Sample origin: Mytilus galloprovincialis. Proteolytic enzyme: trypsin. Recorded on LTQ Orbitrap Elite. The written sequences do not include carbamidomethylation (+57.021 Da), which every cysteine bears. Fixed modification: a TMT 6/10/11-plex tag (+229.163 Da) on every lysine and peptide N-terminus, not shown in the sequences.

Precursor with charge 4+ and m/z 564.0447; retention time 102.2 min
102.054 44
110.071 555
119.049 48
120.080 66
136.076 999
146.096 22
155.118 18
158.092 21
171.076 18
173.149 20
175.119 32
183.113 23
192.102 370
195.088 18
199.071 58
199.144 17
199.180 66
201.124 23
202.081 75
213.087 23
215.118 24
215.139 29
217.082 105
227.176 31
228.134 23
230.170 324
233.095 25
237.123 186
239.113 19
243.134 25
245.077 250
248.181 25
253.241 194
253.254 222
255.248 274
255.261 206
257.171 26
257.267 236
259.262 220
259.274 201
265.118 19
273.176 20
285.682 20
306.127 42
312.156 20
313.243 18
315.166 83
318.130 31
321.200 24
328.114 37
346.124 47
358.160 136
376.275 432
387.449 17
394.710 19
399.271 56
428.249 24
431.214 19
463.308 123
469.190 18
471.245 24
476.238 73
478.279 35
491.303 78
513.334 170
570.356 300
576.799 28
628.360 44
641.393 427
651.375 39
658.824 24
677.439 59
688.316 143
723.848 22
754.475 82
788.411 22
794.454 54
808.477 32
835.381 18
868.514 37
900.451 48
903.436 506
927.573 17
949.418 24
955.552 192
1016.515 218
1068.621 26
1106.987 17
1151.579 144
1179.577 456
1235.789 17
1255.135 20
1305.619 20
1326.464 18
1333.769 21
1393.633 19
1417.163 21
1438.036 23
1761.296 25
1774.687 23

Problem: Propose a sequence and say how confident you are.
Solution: TREGN[Deamidated]DLYHEMITSK (confidence 95%)

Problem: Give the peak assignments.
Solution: 136.076: imm(Y), 110.071: imm(H), 903.436: b6, 1179.577: b8, 376.275: y1, 230.170: cleaved tag, 1016.515: b7, 463.308: y2, 677.439: y4, 102.054: imm(E), 808.477: y5, 658.824: b9++, 788.411: b5, 394.710: b5++

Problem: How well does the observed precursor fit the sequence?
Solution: Calculation gives m/z 564.0451, hence an error of -0.7 ppm.

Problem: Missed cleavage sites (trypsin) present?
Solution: n = 1; after R2.